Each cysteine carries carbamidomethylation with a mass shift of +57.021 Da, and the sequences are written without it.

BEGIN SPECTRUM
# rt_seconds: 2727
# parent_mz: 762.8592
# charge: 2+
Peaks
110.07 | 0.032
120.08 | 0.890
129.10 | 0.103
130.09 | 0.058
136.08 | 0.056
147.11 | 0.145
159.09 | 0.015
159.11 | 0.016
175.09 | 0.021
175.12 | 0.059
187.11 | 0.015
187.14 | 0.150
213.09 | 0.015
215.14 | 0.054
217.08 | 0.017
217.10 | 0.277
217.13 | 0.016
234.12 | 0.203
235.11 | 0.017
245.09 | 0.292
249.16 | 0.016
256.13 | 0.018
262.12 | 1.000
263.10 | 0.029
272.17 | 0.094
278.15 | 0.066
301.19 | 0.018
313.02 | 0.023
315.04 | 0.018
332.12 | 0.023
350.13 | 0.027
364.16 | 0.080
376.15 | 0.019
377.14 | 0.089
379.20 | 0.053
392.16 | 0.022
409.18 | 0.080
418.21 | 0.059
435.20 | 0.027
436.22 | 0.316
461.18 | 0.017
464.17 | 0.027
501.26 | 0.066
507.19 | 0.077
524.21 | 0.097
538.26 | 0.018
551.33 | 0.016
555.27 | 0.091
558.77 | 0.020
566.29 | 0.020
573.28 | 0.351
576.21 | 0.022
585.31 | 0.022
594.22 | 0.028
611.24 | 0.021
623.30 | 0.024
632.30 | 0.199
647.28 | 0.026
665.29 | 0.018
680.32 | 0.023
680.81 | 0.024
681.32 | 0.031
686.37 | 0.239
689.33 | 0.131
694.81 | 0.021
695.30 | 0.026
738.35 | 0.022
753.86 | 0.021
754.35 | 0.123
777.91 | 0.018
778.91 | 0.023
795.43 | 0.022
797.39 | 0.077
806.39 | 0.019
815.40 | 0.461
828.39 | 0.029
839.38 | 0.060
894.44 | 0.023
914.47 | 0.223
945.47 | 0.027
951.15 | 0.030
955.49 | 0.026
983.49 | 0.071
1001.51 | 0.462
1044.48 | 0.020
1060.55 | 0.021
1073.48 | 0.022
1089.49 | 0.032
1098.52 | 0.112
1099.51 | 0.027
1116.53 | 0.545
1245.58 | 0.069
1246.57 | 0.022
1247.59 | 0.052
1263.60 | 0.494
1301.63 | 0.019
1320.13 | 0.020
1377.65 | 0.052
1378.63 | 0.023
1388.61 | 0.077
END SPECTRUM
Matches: {"FNFDSVELHGTMK": 0.99}
Mods: none | Chemical formula: C68H101N17O21S | Calculated mass: 1523.7079 Da | Bond coverage: 12 of 12 | Organism: Homo sapiens | Stretches of unproven order: none
Matched peaks: 110.07 H immonium, 120.08 F immonium, 129.10 y(1)-H2O, 130.09 y(1)-NH3, 147.11 y(1), 159.11 int. SV-CO, 187.11 int. SV, 234.12 a(2), 245.09 b(2)-NH3, 262.12 b(2), 278.15 y(2), 332.12 int. FDS-H2O, 350.13 int. FDS, 377.14 int. NFD, 379.20 y(3), 392.16 b(3)-NH3, 409.18 b(3), 418.21 y(4)-H2O, 436.22 y(4), 464.17 int. NFDS, 501.26 y(9) 2+, 507.19 b(4)-NH3, 524.21 b(4), 555.27 y(5)-H2O, 558.77 y(10) 2+, 573.28 y(5), 594.22 b(5)-NH3, 611.24 b(5), 623.30 y(11)-H2O 2+, 632.30 y(11) 2+, 680.32 y(12)-H2O 2+, 686.37 y(6), 689.33 y(12) 2+, 754.35 prec-NH3 2+, 797.39 y(7)-H2O, 815.40 y(7), 914.47 y(8), 983.49 y(9)-H2O, 1001.51 y(9), 1089.49 b(9), 1098.52 y(10)-H2O, 1099.51 y(10)-NH3, 1116.53 y(10), 1245.58 y(11)-H2O, 1246.57 y(11)-NH3, 1263.60 y(11), 1377.65 y(12)

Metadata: The sample material stems from Homo sapiens. Fragmentation was done with HCD.